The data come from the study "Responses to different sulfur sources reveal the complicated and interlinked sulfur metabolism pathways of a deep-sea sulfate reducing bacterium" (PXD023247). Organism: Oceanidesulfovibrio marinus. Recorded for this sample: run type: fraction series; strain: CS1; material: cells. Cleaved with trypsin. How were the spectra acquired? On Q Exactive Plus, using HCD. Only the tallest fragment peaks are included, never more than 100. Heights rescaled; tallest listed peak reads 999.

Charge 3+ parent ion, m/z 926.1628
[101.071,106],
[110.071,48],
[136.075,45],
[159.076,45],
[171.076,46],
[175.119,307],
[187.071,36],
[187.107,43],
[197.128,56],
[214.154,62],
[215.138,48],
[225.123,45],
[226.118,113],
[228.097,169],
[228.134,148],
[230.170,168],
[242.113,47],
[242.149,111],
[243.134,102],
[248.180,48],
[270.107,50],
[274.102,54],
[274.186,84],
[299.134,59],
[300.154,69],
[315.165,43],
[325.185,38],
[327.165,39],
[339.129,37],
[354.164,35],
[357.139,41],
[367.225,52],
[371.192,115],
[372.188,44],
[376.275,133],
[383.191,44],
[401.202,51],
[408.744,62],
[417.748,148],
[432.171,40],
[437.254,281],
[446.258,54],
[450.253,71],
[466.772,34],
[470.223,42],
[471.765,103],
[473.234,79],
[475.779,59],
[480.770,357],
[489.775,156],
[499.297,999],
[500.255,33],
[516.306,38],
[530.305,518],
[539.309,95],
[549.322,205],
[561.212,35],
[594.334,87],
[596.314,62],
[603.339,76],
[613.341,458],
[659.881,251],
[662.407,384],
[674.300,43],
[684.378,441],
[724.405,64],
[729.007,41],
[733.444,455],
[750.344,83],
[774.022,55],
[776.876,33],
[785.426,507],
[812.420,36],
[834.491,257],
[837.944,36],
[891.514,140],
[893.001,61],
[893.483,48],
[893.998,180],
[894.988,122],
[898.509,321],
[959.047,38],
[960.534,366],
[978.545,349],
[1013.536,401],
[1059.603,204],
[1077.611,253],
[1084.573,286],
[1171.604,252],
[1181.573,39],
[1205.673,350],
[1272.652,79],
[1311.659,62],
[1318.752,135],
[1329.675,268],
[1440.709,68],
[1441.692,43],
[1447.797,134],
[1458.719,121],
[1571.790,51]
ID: (tmt)-GYVLATGSVQLEGTSADLTANPQVR - high, 99%
Mods: a TMT 6/10/11-plex tag on the N-terminus
Theoretical neutral mass: 2775.4606 Da
Precursor mass error: +2.2 ppm
Matched intensity: 69%
Order not fixed by the main ion series: G1-Y2, P22-Q23
Peak annotations:
mz,ion
101.071,imm Q
136.075,imm Y
159.076,internal TG
175.119,y1
187.071,internal EG
187.107,internal SV
197.128,internal LT-H2O
214.154,internal QL-CO
215.138,internal LT
225.123,internal LE-H2O
226.118,internal PQ
228.134,internal VQ
230.170,tag ion
242.149,internal QL
243.134,internal LE
274.102,internal SAD
274.186,y2
300.154,internal LEG
315.165,internal SVQ
325.185,internal PQV
371.192,internal QLE
372.188,internal GSVQ
401.202,internal LEGT
450.253,b2
499.297,y4
549.322,b3
596.314,y5-NH3
613.341,y5
662.407,b4
684.378,y6
733.444,b5
785.426,y7
834.491,b6
891.514,b7
898.509,y8
960.534,b8-H2O
978.545,b8
1013.536,y9
1059.603,b9-H2O
1077.611,b9
1084.573,y10
1171.604,y11
1205.673,b10
1272.652,y12
1311.659,y13-H2O
1318.752,b11
1329.675,y13
1440.709,y14-H2O
1441.692,y14-NH3
1447.797,b12
1458.719,y14
1571.790,y15